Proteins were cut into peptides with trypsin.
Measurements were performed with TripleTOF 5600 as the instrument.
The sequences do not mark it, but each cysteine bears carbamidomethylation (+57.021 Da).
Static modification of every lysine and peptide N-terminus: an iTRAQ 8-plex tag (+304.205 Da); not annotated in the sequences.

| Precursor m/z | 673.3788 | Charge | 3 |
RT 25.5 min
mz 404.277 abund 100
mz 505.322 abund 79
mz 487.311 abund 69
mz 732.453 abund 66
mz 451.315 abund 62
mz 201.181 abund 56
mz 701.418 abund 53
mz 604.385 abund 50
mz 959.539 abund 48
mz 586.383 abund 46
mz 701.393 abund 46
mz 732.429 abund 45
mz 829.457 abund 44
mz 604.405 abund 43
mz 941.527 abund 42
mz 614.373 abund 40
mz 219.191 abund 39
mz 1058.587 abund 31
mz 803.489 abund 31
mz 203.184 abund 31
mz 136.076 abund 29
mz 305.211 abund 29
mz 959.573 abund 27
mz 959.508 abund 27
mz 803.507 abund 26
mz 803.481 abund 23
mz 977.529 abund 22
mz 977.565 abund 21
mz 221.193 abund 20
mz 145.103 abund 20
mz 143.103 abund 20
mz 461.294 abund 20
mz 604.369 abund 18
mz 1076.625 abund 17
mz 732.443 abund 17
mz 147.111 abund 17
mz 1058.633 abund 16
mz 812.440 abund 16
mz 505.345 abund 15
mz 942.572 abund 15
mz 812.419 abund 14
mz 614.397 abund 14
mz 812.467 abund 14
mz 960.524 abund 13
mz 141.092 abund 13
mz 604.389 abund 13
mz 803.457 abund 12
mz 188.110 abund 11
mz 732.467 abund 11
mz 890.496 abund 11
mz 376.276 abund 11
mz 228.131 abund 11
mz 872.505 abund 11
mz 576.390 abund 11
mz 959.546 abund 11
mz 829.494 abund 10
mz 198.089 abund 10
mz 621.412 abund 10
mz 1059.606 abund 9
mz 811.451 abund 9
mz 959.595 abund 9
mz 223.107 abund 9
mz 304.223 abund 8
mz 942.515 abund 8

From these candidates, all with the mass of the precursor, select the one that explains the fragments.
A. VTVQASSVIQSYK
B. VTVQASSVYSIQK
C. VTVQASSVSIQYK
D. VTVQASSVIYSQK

A, namely VTVQASSVIQSYK. The matched b and y ions number 12 for A, 9 for B, 10 for C and 10 for D.

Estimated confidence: near certain, 99%
Ions assigned:
imm(Y): 136.076
tag ion: 305.211
b1: 404.277
y1: 451.315
b2-18: 487.311
b2: 505.322
b3-18: 586.383
b3: 604.405
y2: 614.373
y3: 701.418
b4: 732.453
b5: 803.489
y4-18: 811.451
y4-17: 812.440
y4: 829.457
b6-18: 872.505
y5: 942.572
b7-18: 959.546
b7-17: 960.524
b7: 977.565
b8-18: 1058.633
b8-17: 1059.606
b8: 1076.625